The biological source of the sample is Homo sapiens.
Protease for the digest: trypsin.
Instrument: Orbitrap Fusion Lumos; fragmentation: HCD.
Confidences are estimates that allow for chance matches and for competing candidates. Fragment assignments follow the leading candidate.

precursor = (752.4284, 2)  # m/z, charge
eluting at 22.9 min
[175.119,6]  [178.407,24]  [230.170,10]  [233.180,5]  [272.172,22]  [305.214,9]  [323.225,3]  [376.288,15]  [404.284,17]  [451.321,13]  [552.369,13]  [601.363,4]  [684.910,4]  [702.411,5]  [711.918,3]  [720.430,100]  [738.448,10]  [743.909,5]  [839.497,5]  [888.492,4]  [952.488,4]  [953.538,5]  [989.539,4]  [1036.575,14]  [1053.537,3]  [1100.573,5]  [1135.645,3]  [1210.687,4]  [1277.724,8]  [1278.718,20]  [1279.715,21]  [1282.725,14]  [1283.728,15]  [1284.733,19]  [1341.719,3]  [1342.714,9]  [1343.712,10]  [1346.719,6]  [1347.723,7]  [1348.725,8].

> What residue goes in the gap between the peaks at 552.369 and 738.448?
A difference of 186.079 is observed; it matches tryptophan (W), residue mass 186.079.

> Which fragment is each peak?
m/z 451.32: y1 +K(tmtpro)
m/z 552.37: y2 +T
m/z 738.45: y3 +W
m/z 839.50: y4 +T
m/z 953.54: y5 +N
m/z 1100.57: y6 +M(ox)
m/z 404.28: b1 +(tmtpro)-V
m/z 952.49: b5
m/z 1053.54: b6 +T
m/z 1036.58: y6-CH4SO
m/z 601.36: b3-CH4SO
m/z 702.41: b4-CH4SO
m/z 888.49: b5-CH4SO
m/z 989.54: b6-CH4SO
m/z 376.29: a1
m/z 720.43: prec-CH4SO^2+
m/z 743.91: prec-NH3^2+
m/z 305.21: cleaved tag

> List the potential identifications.
1. (tmtpro)-VM(ox)NTWTK(tmtpro) (prob. 99%)

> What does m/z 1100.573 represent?
The ion y6 gives the peak at m/z 1100.573; it corresponds to the last 6 residues (MNTWTK), charge 1+.

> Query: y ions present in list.
y1, y2, y3, y4, y5 and y6.

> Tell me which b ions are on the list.
b1, b5 and b6.

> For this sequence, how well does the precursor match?
+0.7 ppm, based on a calculated m/z of 752.4279.